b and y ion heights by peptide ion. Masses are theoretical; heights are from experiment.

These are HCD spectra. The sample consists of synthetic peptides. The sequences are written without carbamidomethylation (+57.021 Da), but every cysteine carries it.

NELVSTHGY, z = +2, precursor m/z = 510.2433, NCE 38
182.081:36[y1+] 244.093:74[b2+] 357.177:29[b3+] 376.162:100[y3+] 477.209:19[y4+] 564.241:59[y5+] 663.310:44[y6+] 776.394:18[y7+]

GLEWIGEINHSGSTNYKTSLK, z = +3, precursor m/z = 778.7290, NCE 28
147.113:7[y1+] 171.113:30[b2+] 260.197:5[y2+] 300.155:20[b3+] 448.277:5[y4+] 486.235:18[b4+] 576.372:7[y5+] 599.319:7[b5+]
661.839:7[y12++] 718.860:9[y13++] 775.402:7[y14++] 839.923:16[y15++] 868.434:100[y16++] 924.976:57[y17++] 954.525:5[y8+] 1018.016:30[y18++]
1082.537:20[y19++] 1098.579:11[y10+] 1185.611:14[y11+] 1322.670:5[y12+]

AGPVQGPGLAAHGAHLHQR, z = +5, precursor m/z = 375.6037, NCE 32
129.066:25[b2+] 175.119:42[y1+] 220.622:16[y3++] 226.119:39[b3+] 277.164:8[y4++] 303.178:32[y2+] 319.171:21[y8+++] 325.187:50[b4+]
342.850:8[y9+++] 345.693:18[y5++] 366.529:17[y10+++] 381.212:3[y6++] 404.223:6[y11+++] 409.723:45[y7++] 440.236:62[y3+] 441.230:15[b15+++]
455.581:11[y13+++] 478.252:100[y8++] 510.267:2[b6+] 513.771:40[y9++] 549.289:57[y10++] 550.297:13[y16+++] 553.320:41[y4+] 605.831:11[y11++]
634.342:33[y12++] 682.868:6[y13++] 690.379:40[y5+] 711.379:2[y14++] 761.417:26[y6+] 818.438:96[y7+] 955.497:15[y8+] 1026.534:5[y9+]
1097.571:3[y10+]

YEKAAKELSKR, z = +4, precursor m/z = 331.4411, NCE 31
175.119:55[y1+] 195.627:9[y3++] 252.169:18[y4++] 293.113:3[b2+] 301.519:3[y8+++] 303.214:30[y2+] 316.690:6[y5++] 344.217:12[y9+++]
380.737:52[y6++] 387.231:9[y10+++] 390.246:100[y3+] 416.256:42[y7++] 451.775:88[y8++] 503.330:67[y4+] 515.822:9[y9++] 632.373:58[y5+]
760.468:9[y6+]

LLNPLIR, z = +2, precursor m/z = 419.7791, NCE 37
175.119:56[y1+] 227.175:28[b2+] 249.674:15[y4++] 288.203:23[y2+] 341.218:2[b3+] 401.287:14[y3+] 438.271:3[b4+] 498.340:100[y4+]
612.383:82[y5+] 725.467:19[y6+]

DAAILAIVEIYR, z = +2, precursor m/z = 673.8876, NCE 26
175.119:4[y1+] 187.071:16[b2+] 258.108:78[b3+] 338.182:8[y2+] 371.193:52[b4+] 451.266:9[y3+] 484.277:17[b5+] 488.795:1[y8++]
545.337:2[y9++] 555.314:24[b6+] 580.309:21[y4+] 668.398:8[b7+] 679.377:40[y5+] 767.466:4[b8+] 792.461:50[y6+] 863.499:92[y7+]
896.509:3[b9+] 976.583:100[y8+] 1089.667:16[y9+] 1160.704:3[y10+]

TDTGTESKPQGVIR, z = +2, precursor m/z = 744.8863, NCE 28
175.119:9[y1+] 217.082:6[b2+] 288.203:4[y2+] 318.130:2[b3+] 375.151:3[b4+] 444.293:5[y4+] 476.199:7[b5+] 507.291:2[y9++]
557.814:5[y10++] 572.352:2[y5+] 586.325:15[y11++] 605.241:8[b6+] 636.849:100[y12++] 669.404:77[y6+] 692.273:6[b7+] 694.362:7[y13++]
797.499:10[y7+] 820.368:9[b8+] 884.531:26[y8+] 1013.574:13[y9+] 1045.480:1[b10+] 1114.621:3[y10+] 1171.643:4[y11+] 1201.570:2[b12+]
1272.691:2[y12+] 1314.654:3[b13+]